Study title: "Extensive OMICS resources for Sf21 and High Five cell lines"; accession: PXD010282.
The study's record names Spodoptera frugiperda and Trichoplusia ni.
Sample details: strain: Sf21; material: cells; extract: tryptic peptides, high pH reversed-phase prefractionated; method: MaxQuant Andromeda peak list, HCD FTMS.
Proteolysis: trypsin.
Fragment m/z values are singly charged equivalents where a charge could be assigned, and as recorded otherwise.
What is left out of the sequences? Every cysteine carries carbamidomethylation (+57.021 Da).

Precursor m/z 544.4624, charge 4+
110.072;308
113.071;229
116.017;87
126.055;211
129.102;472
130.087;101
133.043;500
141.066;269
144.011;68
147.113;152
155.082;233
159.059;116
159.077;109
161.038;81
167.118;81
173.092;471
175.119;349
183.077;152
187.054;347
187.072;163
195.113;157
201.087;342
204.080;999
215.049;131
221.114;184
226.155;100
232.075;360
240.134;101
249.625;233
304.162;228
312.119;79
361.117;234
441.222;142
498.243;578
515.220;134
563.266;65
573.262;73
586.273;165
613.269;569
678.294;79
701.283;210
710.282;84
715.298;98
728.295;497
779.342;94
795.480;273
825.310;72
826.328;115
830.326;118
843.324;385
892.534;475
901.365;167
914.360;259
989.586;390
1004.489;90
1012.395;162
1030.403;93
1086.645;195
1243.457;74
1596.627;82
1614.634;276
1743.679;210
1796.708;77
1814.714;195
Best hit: CAEAEADRGDADADDDGHER - 99%
Molecular formula: C81H123N29O40S | Precursor error: +0.1 ppm | Share of listed intensity explained: 57% | Backbone bonds with an ion: 12 of 19
Ion assignments: 110.07 (H immonium); 133.04 (a1+); 159.08 (internal-AD-CO); 173.09 (internal-AE-CO); 175.12 (y1+); 183.08 (internal-AE-H2O); 187.07 (internal-AD); 201.09 (internal-AE); 204.08 (a2+); 221.11 (y3++); 232.08 (b2+); 249.63 (y4++); 304.16 (y2+); 361.12 (b3+); 441.22 (y3+); 498.24 (y4+); 613.27 (y5+); 710.28 (y6-H2O+); 728.30 (y6+); 825.31 (y7-H2O+); 843.32 (y7+); 914.36 (y8+); 1243.46 (b12-H2O+); 1596.63 (y15-H2O+); 1614.63 (y15+); 1743.68 (y16+); 1796.71 (y17-H2O+); 1814.71 (y17+)